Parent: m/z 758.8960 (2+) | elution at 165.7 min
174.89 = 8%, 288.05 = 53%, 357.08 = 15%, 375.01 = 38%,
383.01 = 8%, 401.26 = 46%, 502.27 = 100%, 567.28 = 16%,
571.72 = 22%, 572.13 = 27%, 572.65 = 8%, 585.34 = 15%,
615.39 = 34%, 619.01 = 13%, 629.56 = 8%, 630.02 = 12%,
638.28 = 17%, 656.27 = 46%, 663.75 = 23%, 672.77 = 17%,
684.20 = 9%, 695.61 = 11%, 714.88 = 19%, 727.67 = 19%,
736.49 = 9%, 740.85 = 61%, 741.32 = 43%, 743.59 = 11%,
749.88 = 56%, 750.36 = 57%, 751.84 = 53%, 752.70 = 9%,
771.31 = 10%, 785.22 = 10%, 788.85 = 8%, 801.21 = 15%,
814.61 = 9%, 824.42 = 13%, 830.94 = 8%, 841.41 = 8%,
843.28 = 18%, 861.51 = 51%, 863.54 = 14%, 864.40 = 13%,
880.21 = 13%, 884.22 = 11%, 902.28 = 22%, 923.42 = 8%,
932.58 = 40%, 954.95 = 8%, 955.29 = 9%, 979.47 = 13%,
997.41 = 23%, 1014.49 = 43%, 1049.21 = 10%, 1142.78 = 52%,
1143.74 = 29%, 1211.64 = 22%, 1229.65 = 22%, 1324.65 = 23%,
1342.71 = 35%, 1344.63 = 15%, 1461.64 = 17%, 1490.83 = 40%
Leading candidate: ATSDPIADMLTIIR
Match confidence: near certain, 99%
Modified residues: none | Bond coverage: 11 of 13 | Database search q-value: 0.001 | From protein: Small ribosomal subunit protein uS8 (rpsH, K0NJH3) | Taxon: Desulfobacula toluolica | Precursor neutral mass: 1515.777 Da
Interpreted peaks: y(1) at 174.89 | y(2) at 288.05 | y(3) at 401.26 | y(4) at 502.27 | y(5) at 615.39 | y(7) at 861.51 | y(8) at 932.58 | y(10) at 1142.78 | y(10)++ at 572.13 | y(11)++ at 629.56 | y(12) at 1344.63 | y(12)++ at 672.77 | b(4) at 375.01 | b(6) at 585.34 | b(7) at 656.27 | b(8) at 771.31 | b(9) at 902.28 | b(12) at 1229.65 | b(13) at 1342.71 | y(3)-H2O at 383.01 | b(4)-H2O at 357.08 | b(6)-H2O at 567.28 | b(7)-H2O at 638.28 | b(9)-H2O at 884.22 | b(10)-H2O at 997.41 | b(12)-H2O at 1211.64 | b(13)-H2O at 1324.65 | precursor-H2O++ at 750.36 | y(10) isotope at 1143.74

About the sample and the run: The material is from Desulfobacula toluolica Tol2. Enzymatic digestion was performed using trypsin. Instrument = Bruker Daltonics amaZon series. Expect fragment mass errors of up to 0.5 m/z.